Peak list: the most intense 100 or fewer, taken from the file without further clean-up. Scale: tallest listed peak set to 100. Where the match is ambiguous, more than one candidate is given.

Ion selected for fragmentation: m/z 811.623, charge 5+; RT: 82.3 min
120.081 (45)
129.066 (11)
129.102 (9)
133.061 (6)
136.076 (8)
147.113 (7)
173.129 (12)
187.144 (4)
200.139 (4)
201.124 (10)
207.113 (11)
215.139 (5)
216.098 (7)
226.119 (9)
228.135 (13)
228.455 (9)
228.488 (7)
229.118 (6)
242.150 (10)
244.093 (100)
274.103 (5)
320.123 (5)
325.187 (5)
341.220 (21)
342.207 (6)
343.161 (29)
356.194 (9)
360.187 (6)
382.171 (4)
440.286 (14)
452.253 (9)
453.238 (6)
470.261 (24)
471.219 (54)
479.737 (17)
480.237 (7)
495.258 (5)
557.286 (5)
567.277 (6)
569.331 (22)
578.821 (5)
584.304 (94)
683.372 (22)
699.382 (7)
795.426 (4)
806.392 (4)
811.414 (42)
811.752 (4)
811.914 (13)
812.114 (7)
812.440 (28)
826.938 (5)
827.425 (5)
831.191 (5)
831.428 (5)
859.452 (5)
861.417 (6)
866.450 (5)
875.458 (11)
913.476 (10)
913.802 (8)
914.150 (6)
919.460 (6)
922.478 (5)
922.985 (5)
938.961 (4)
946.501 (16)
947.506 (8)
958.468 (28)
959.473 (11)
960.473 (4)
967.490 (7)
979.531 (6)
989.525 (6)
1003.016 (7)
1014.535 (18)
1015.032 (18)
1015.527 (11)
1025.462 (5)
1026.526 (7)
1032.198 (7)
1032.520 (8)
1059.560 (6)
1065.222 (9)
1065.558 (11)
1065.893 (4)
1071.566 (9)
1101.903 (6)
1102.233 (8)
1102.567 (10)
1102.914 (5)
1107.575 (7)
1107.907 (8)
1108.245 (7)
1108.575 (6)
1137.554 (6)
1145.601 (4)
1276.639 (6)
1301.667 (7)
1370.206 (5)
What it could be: {"LSFGDTLQVQNIHGAFNALGGADRLTSNPLASHDYILK": "90%"}
Modifications: none | Molecular formula: C180H281N51O56 | Theoretical neutral mass: 4053.0708 Da | Matched intensity: 20% | Bond coverage: 10 of 37 | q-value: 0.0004 | Species: Homo sapiens | Order taken from the database: L1-S2, F3-L7, Q8-I12, H13-L19, G20-T26, S27-N28, P29-L30, S32-Y35
Ions assigned:
mz,ion
120.08,immonium F
129.10,y1-18
136.08,immonium Y
147.11,y1
173.13,a2
187.14,y3^2
201.12,b2
453.24,y12^3
578.82,y10^2
875.46,y7
913.48,y26^3
946.50,y8
947.51,y8+i
1014.54,y19^2
1015.03,y19^2+i
1015.53,y19^2+2i
1071.57,b10-18
1107.58,y31^3
1107.91,y31^3+i
1108.25,y31^3+2i
1108.58,y31^3+3i

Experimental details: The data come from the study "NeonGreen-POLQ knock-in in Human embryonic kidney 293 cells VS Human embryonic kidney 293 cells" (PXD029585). The sample analysed here came from Homo sapiens. Peptides were generated by digestion with trypsin. Acquisition details: instrument Orbitrap Exploris 480, fragmentation HCD.